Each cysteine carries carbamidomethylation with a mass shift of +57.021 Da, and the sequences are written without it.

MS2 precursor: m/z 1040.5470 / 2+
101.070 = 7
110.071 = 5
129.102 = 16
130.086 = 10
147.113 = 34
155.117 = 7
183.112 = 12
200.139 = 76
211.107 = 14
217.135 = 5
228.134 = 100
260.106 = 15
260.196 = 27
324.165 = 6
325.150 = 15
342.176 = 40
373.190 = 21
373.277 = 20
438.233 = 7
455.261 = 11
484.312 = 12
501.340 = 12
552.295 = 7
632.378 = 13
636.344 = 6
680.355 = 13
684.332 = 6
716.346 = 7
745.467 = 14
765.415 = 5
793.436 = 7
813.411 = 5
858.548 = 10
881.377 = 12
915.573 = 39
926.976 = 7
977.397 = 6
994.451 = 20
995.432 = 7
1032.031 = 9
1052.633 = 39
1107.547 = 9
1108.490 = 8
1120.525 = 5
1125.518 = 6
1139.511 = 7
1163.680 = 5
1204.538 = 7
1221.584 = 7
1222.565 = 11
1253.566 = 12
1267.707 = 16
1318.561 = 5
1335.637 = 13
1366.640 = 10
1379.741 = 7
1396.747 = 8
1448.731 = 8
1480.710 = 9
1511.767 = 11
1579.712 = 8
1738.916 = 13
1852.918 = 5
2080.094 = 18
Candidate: NLNLNDESQHGLLMQLLK [99%]
PTMs: none
Chemical formula: C89H150N26O29S
Monoisotopic mass: 2079.0783 Da
Error: +0.6 ppm
Share of listed intensity explained: 78%
Backbone bonds with an ion: 15 of 17
Neutral mass: 2079.079 Da
Annotated peaks: 101.070 is immonium Q | 110.071 is immonium H | 129.102 is y1-H2O | 130.086 is y1-NH3 | 147.113 is y1 | 200.139 is a2 | 211.107 is b2-NH3 | 228.134 is b2 | 260.106 is MQ internal | 260.196 is y2 | 324.165 is b3-H2O | 325.150 is b3-NH3 | 342.176 is b3 | 373.190 is LMQ internal | 373.277 is y3 | 438.233 is b4-NH3 | 455.261 is b4 | 484.312 is y4-NH3 | 501.340 is y4 | 632.378 is y5 | 684.332 is b6 | 716.346 is b13-NH3++ | 745.467 is y6 | 813.411 is y14++ | 858.548 is y7 | 915.573 is y8 | 926.976 is y16++ | 1032.031 is parent-NH3++ | 1052.633 is y9 | 1163.680 is y10-NH3 | 1204.538 is b11-H2O | 1222.565 is b11 | 1267.707 is y11 | 1335.637 is b12 | 1379.741 is y12-NH3 | 1396.747 is y12 | 1448.731 is b13 | 1511.767 is y13 | 1738.916 is y15 | 2080.094 is parent

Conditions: The protease used was trypsin. Tandem mass spectra were obtained on Orbitrap Fusion Lumos.